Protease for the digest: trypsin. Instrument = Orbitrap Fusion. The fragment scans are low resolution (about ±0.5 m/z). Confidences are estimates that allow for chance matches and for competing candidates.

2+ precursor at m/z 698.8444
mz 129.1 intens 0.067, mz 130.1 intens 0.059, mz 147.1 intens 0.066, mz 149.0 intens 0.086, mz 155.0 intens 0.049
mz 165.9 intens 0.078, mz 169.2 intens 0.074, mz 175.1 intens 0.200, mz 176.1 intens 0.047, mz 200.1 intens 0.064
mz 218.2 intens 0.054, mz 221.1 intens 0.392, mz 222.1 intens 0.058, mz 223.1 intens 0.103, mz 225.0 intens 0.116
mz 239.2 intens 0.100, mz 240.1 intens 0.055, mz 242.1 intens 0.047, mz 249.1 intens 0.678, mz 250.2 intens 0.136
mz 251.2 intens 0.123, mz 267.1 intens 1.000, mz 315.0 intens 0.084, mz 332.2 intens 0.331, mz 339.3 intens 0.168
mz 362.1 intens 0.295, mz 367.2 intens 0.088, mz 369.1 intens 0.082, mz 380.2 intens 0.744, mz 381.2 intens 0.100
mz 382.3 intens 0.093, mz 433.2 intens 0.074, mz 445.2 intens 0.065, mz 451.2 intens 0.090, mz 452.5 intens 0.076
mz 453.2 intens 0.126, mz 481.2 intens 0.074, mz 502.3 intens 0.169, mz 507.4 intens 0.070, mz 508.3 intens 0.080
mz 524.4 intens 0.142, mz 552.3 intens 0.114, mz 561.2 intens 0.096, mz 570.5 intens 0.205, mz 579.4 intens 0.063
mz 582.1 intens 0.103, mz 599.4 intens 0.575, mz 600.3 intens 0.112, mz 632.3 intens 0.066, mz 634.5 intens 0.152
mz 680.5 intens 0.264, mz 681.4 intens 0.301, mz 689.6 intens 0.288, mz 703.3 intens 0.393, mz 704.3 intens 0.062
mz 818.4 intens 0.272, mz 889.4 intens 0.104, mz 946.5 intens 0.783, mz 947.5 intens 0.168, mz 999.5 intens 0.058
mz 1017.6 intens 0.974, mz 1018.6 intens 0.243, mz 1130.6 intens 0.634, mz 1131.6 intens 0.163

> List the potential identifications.
EHLAGADAAGVTER, probability 99%

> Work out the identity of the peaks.
175.1 (y1), 632.3 (y6), 703.3 (y7), 818.4 (y8), 889.4 (y9), 445.2 (y9^2+), 946.5 (y10), 1017.6 (y11), 1130.6 (y12), 634.5 (y13^2+), 267.1 (b2), 380.2 (b3), 451.2 (b4), 508.3 (b5), 579.4 (b6), 999.5 (y11-18), 249.1 (b2-18), 362.1 (b3-18), 433.2 (b4-18), 239.2 (a2), 561.2 (y5 or b6-18), 381.2 (b3 M+1), 704.3 (y7 M+1), 947.5 (y10 M+1), 1018.6 (y11 M+1), 1131.6 (y12 M+1)

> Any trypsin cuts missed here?
No missed cleavages.

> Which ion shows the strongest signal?
Peak at m/z 267.1, assigned b2: the first 2 residues (EH), charge 1+.

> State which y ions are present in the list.
y1, y6, y7, y8, y9, y10, y11, y12 and y13.